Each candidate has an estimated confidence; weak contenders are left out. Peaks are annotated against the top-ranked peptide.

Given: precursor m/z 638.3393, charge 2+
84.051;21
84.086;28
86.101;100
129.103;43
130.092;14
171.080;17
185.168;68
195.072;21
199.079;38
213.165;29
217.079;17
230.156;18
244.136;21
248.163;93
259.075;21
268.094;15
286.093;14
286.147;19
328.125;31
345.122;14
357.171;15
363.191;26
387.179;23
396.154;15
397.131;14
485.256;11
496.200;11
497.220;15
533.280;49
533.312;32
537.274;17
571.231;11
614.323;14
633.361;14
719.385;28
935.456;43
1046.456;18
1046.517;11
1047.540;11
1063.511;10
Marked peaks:
y2 +TK	248.163
y5 +GID	533.280
y7 +SV	719.385
y9 +SE	935.456
y10 +Q	1063.511
Proposed peptide: IVQSESVGIDTK
P(correct): 90%
Modified residues: none
Chemical formula: C54H94N14O21
Theoretical neutral mass: 1274.6718 Da
Precursor mass error: -6.1 ppm
Share of listed intensity explained: 22%
Source protein: 3-deoxy-manno-octulosonate cytidylyltransferase (kdsB, A0AB37UZ65)
Residues: 215-226
Observed mass: 1274.664 Da

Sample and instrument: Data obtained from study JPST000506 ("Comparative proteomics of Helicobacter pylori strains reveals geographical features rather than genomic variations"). Sample conditions: organism: Helicobacter pylori. Protease: trypsin.